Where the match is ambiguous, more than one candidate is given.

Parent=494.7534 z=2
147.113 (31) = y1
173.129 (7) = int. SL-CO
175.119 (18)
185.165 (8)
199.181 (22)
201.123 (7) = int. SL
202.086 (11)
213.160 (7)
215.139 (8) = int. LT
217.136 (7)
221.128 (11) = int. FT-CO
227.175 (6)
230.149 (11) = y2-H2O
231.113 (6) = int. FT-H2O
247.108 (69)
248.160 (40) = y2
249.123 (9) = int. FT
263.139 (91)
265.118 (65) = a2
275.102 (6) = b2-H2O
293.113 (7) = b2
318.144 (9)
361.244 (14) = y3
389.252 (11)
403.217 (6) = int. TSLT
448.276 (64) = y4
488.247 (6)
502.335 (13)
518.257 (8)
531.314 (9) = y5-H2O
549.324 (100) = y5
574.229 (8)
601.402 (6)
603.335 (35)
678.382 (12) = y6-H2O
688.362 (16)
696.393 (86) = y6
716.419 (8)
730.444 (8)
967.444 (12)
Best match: EYFTSLTK
Match probability: 0.99
PTMs: none
Theoretical neutral mass: 987.4913 Da
Precursor error: +0.9 ppm
Bond coverage: 6 of 7
From protein: Regulator of nonsense transcripts 2 (Upf2, A2AT37)
Location: 357-364
Species: Mus musculus
Neutral mass: 987.492 Da
Residues the ladder does not order: E1-Y2

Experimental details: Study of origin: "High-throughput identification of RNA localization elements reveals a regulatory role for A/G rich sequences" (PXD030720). The biological source of the sample is Mus musculus. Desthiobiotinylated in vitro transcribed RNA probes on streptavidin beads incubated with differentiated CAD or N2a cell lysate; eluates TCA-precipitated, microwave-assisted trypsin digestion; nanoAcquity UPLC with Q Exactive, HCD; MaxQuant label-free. Recorded for this sample: material: RNA pull-down eluate from differentiated neuronal cell lysate; extract: desthiobiotinylated RNA affinity purification. The digest was prepared with trypsin. Spectra from Q Exactive HF. Fragments with a clear isotope pattern were recalculated as singly charged ions.